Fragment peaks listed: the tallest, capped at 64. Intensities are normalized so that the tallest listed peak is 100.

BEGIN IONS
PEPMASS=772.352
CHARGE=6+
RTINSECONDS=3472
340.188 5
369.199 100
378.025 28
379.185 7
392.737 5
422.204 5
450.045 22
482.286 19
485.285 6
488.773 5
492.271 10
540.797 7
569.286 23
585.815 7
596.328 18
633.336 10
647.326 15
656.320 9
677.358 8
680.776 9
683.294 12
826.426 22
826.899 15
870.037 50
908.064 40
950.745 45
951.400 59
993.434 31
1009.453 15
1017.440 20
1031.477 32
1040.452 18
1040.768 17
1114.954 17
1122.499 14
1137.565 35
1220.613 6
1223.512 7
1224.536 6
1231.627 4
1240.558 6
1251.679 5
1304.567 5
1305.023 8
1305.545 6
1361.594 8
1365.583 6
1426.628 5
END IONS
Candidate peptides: {"FNEDRDFQGNHFDQYEEGHLEIEQASLDKPIESDNIGHR": 0.90}
Chemical formula: C199H290N58O71; Calculated monoisotopic mass: 4628.0865 Da; Intensity explained: 48%; Bonds covered: 10 of 38; Source protein: G patch domain-containing protein 8 (Gpatch8, A2A6A1); Residues: 8-46; Taxon: Mus musculus
Fragment assignments:
internal PIE: 340.19
y3: 369.20
y4: 482.29
y10++: 569.29
y5: 596.33
y11++: 633.34
y15++: 826.43
b21+++: 870.04
b23+++: 950.75
b24+++: 993.43
b18++: 1114.95
y10: 1137.57
y22-H2O++: 1220.61
b10: 1223.51
b21++: 1304.57

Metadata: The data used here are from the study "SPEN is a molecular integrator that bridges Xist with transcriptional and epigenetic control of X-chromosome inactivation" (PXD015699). The sample derives from Mus musculus. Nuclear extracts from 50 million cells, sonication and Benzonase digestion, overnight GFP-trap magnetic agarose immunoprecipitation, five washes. Proteins were cut into peptides with trypsin. For these measurements the instrument was Q Exactive HF-X and fragmentation was done by HCD.